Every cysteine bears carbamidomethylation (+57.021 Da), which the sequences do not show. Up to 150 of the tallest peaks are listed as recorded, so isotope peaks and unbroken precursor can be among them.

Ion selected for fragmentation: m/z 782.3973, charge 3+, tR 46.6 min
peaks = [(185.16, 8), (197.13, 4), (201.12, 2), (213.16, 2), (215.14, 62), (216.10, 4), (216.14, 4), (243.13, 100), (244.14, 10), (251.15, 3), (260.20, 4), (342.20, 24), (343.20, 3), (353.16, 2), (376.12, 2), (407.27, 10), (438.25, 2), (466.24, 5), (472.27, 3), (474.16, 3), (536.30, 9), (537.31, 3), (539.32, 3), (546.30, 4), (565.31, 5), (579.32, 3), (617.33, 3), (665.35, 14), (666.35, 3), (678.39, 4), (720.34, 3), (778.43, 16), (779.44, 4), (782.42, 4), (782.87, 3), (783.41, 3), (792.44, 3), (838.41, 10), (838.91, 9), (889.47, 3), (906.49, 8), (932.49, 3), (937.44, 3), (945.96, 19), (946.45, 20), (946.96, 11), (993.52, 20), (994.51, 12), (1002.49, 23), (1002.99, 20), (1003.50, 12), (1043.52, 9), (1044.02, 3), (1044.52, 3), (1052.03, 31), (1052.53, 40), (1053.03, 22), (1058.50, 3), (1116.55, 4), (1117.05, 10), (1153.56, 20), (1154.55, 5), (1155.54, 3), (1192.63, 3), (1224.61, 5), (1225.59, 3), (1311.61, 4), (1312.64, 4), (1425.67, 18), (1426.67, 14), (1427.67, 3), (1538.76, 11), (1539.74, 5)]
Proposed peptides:
- LEVISQHLNSACSQLEEFIK, near certain, 99%
Modified residues: only the fixed ones; Elemental formula: C102H165N27O34S; Calculated mass: 2344.1733 Da; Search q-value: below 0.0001; Protein's organism: Nezara viridula; Observed mass: 2344.170 Da
Peak labels: 185.16 = int(VI-28) | 201.12 = int(IS) | 213.16 = int(VI) | 215.14 = a(2) | 216.10 = int(SQ) | 216.14 = a(2)+i | 243.13 = b(2) | 244.14 = b(2)+i | 251.15 = int(HL) | 260.20 = y(2) | 342.20 = b(3) | 343.20 = b(3)+i | 376.12 = int(CSQ) | 407.27 = y(3) | 466.24 = int(ISQH) | 536.30 = y(4) | 537.31 = y(4)+i | 665.35 = y(5) | 666.35 = y(5)+i | 720.34 = b(13)(2+) | 778.43 = y(6) | 779.44 = y(6)+i | 838.41 = y(14)(2+) | 838.91 = y(14)(2+)+i | 889.47 = y(7)-17 | 906.49 = y(7) | 937.44 = y(16)-17(2+) | 945.96 = y(16)(2+) | 946.45 = y(16)(2+)+i | 946.96 = y(16)(2+)+2i | 993.52 = y(8) | 1002.49 = y(17)(2+) | 1002.99 = y(17)(2+)+i | 1003.50 = y(17)(2+)+2i | 1043.52 = y(18)-17(2+) | 1044.02 = y(18)-17(2+)+i | 1044.52 = y(18)-17(2+)+2i | 1052.03 = y(18)(2+) | 1052.53 = y(18)(2+)+i | 1053.03 = y(18)(2+)+2i | 1116.55 = y(19)(2+) | 1117.05 = y(19)(2+)+i | 1153.56 = y(9) | 1154.55 = y(9)+i | 1192.63 = b(11) | 1224.61 = y(10) | 1311.61 = y(11) | 1425.67 = y(12) | 1426.67 = y(12)+i | 1427.67 = y(12)+2i | 1538.76 = y(13)

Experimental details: The sample comes from Nezara viridula. Experimental condition: material: salivary glands; sex and stage: mature female; extract: soluble protein extract, trypsin digest. Protease used: trypsin. Data were collected on Q Exactive Plus.